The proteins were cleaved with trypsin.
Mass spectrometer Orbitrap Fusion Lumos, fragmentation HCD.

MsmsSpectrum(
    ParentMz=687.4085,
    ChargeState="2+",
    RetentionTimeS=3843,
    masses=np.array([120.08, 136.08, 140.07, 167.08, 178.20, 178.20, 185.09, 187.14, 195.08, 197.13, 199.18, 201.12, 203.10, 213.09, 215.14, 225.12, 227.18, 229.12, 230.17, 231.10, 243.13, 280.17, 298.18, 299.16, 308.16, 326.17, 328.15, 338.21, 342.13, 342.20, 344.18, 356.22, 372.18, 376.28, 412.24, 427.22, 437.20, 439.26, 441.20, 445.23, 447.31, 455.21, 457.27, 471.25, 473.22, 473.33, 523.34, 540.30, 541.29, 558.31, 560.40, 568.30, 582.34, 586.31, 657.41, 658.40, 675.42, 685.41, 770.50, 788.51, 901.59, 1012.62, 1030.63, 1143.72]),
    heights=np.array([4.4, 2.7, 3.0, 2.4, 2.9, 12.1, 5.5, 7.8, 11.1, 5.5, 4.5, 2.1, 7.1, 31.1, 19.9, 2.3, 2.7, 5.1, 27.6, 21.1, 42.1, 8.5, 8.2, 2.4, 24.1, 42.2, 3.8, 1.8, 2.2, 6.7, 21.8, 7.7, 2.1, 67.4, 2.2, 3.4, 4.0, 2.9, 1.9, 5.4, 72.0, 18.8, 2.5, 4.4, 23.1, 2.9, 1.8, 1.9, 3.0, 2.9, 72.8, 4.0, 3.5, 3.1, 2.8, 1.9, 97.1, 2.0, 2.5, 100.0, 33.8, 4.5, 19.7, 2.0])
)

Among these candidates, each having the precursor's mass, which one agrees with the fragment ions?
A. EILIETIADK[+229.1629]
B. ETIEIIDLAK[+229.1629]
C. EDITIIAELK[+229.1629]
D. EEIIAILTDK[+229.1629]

Result: B, ETIEIIDLAK[+229.1629].

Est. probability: 99%
Identified fragments:
187.14  TI-28 internal
197.13  TI-18 internal
199.18  II-28 internal
201.12  ID-28 internal
203.10  a2
213.09  b2-18
215.14  TI internal
225.12  IE-18 internal
227.18  II internal
229.12  ID internal
230.17  intact tag
231.10  b2
243.13  IE internal
326.17  b3-18
338.21  IEI-18 internal
342.20  IID internal
344.18  b3
356.22  IEI internal
376.28  y1
445.23  a4
447.31  y2
455.21  b4-18
457.27  TIEI internal
471.25  EIID internal
473.22  b4
558.31  a5
560.40  y3
568.30  b5-18
586.31  b5
657.41  y4-18
658.40  y4-17
675.42  y4
770.50  y5-18
788.51  y5
901.59  y6
1012.62  y7-18
1030.63  y7
1143.72  y8